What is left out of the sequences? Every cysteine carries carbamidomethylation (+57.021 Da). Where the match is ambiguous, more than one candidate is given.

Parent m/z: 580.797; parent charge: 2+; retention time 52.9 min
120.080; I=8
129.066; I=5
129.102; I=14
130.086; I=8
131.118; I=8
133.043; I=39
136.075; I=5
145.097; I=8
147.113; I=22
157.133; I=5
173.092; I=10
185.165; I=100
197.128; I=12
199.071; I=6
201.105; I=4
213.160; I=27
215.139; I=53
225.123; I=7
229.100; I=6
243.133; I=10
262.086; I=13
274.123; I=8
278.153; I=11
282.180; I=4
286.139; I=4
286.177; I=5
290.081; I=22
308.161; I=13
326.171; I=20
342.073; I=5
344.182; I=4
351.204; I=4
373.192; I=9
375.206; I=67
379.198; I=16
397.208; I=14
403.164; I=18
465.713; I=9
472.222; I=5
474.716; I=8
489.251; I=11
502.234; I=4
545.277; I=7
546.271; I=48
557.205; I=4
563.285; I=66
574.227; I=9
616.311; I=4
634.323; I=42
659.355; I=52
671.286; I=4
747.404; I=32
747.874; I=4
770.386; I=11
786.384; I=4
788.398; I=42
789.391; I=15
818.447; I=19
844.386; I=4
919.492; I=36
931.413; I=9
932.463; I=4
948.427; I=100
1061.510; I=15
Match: VLCELGNPMK
Estimated probability: 99%
Mods: only the fixed ones; Formula: C49H85N13O15S2; Theoretical neutral mass: 1159.5730 Da; Observed mass: 1159.579 Da; Order taken from the database: none
Identified fragments:
- a2, 185.17
- y8, 948.43
- y3, 375.21
- int EL-CO, 215.14
- y6, 659.36
- y5, 546.27
- y7, 788.40
- immonium C(cam), 133.04
- b2, 213.16
- y1, 147.11
- int CE, 290.08
- int LCE, 403.16
- y9, 1061.51
- y1-H2O, 129.10
- int CE-CO, 262.09
- y2, 278.15
- y4, 489.25
- y7-H2O, 770.39
- int EL, 243.13
- y8-H2O^2, 465.71
- b3, 373.19
- int LC, 274.12
- y8^2, 474.72
- y1-NH3, 130.09
- int EL-H2O, 225.12
- int PM, 229.10
- y4-NH3, 472.22
- b4, 502.23
- int PM-CO, 201.11
- b7, 786.38

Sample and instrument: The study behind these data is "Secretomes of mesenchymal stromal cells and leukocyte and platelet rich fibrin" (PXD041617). Organism(s): Homo sapiens. The sample: material: L-PRF conditioned medium; extract: conditioned medium, 3 kDa ultrafiltration. Proteins were cut into peptides with trypsin. Instrument: LTQ Orbitrap Elite, HCD.